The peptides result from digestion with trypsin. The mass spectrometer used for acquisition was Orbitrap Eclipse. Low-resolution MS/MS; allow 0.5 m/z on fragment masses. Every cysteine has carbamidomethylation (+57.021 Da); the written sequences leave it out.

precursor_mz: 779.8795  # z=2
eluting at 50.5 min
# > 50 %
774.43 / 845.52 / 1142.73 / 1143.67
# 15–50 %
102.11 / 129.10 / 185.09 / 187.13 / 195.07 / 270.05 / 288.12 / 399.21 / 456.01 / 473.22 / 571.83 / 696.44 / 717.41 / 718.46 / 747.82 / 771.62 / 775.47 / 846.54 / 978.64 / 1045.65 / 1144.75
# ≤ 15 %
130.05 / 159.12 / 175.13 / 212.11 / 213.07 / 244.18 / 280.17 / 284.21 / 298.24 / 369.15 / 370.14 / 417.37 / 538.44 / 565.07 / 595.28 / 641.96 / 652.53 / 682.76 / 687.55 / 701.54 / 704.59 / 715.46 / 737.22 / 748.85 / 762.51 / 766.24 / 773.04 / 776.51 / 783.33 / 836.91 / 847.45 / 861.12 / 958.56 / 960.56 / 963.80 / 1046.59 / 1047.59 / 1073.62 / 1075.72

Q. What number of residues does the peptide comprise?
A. Its length is 15 residues.

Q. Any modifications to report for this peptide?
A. None.

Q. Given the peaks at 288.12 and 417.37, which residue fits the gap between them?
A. gap=129.25; residue=glutamate (E); residue mass=129.04

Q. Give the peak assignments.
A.
- 175.13: y1 +R
- 473.22: y4 +PNS
- 717.41: y6 +PF
- 774.43: y7 +G
- 845.52: y8 +A
- 958.56: y9 +I
- 1045.65: y10 +S
- 1142.73: y11 +P
- 571.83: y11(2+)
- 715.46: y14(2+) +TGE
- 288.12: b3 +ETG
- 417.37: b4 +E
- 244.18: y2-18
- 270.05: b3-18
- 399.21: b4-18
- 696.44: b7-18
- 102.11: a1
- 775.47: y7 13C
- 846.54: y8 13C
- 1046.59: y10 13C
- 1143.67: y11 13C

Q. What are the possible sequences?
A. ETGEPSIAGPFPNSR, 0.99

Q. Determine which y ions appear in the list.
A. y1, y4, y6, y7, y8, y9, y10, y11 and y14.